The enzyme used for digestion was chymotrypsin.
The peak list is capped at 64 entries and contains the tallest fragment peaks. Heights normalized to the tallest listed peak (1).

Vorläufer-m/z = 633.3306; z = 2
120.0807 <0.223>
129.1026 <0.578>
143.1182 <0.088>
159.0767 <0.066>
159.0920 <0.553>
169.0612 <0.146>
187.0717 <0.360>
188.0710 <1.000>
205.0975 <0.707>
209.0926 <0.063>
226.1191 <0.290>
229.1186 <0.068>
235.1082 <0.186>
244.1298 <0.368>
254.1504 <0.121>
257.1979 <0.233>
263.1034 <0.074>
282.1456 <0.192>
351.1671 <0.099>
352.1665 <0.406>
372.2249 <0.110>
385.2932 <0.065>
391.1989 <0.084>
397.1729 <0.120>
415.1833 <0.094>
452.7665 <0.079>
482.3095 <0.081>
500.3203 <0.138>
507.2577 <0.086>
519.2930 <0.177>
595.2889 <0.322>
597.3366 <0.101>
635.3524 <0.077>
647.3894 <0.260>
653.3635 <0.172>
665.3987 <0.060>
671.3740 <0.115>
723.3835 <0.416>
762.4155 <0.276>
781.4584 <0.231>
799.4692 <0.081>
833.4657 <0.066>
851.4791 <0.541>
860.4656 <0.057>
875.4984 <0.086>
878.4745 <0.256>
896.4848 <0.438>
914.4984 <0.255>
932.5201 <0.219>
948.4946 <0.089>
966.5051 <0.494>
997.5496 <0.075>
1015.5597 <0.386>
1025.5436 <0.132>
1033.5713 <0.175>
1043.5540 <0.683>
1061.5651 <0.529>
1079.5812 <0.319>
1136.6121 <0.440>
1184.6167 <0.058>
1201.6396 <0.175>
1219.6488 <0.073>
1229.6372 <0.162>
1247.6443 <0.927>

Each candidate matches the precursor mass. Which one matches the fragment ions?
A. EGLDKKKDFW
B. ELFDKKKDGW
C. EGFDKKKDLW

Option A.

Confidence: 0.99
Matched peaks:
120.08 immonium F
159.08 a2
159.09 immonium W
169.06 b2-H2O
187.07 b2
205.10 y1
229.12 LD internal
235.11 DF-CO internal
244.13 DK internal
257.20 KK internal
263.10 DF internal
282.15 b3-H2O
352.17 y2
372.22 DKK internal
385.29 KKK internal
391.20 KDF internal
397.17 b4-H2O
415.18 b4
500.32 DKKK internal
519.29 KKDF internal
595.29 y4
653.36 b6-H2O
671.37 b6
723.38 y5
781.46 b7-H2O
799.47 b7
833.47 y6-H2O
851.48 y6
896.48 b8-H2O
914.50 b8
948.49 y7-H2O
966.51 y7
1033.57 a9
1043.55 b9-H2O
1061.57 b9
1079.58 y8
1136.61 y9